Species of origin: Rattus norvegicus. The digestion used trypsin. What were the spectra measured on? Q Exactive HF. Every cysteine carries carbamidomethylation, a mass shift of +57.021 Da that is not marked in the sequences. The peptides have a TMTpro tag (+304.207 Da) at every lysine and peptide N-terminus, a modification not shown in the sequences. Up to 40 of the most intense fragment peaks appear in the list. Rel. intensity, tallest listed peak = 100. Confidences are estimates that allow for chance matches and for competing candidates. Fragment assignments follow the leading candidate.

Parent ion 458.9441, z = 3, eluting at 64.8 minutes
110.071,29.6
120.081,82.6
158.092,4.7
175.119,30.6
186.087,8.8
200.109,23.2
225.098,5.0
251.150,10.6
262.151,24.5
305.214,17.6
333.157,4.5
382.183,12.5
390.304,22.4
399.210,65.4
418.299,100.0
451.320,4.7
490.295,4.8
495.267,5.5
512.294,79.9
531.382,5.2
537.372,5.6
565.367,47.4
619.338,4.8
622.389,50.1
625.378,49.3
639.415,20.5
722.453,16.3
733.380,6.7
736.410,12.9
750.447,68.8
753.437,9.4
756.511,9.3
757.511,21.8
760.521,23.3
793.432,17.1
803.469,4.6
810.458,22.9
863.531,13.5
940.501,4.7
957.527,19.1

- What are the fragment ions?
  418.30,b1
120.08,immonium F
512.29,y4
750.45,b4
399.21,y3
622.39,b3
625.38,y5
565.37,b2
175.12,y1
110.07,immonium H
262.15,y2
200.11,y3^2
810.46,y7
390.30,a1
957.53,y8
305.21,cleaved tag
793.43,y7-NH3
722.45,a4
863.53,b5
736.41,y6-NH3
382.18,y3-NH3
251.15,int LH
753.44,y6
186.09,int GQ
537.37,a2
495.27,y4-NH3
225.10,int HS
940.50,y8-NH3
158.09,y1-NH3
333.16,int FGQ

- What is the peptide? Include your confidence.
  LFGQLLHSR (99%)